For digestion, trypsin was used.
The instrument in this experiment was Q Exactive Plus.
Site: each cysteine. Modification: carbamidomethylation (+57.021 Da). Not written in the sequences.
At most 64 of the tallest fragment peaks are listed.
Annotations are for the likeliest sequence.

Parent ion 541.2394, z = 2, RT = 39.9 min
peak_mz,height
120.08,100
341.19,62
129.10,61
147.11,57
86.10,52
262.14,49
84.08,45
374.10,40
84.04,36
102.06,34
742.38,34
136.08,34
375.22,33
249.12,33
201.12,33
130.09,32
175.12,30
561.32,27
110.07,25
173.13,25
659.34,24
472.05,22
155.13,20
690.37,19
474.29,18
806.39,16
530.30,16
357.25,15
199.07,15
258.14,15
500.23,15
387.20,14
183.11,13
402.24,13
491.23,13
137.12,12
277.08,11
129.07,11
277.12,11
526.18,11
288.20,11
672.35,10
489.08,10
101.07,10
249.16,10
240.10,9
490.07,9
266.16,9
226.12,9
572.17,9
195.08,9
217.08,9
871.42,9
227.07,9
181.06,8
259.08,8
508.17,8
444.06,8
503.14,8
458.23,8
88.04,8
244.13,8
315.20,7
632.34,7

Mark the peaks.
147.11 (y1); 262.14 (y2); 375.22 (y3); 474.29 (y4); 561.32 (y5); 690.37 (y6); 129.10 (y1-H2O); 130.09 (y1-NH3); 244.13 (y2-H2O); 672.35 (y6-H2O); 227.07 (b2-H2O); 374.10 (b3-H2O); 503.14 (b4-H2O); 102.06 (a1); 217.08 (a2); 84.04 (E-H2O immonium); 84.08 (K-NH3 immonium); 86.10 (L/I immonium); 88.04 (D immonium)

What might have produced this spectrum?
EDM(+15.99)ESVLDK 99%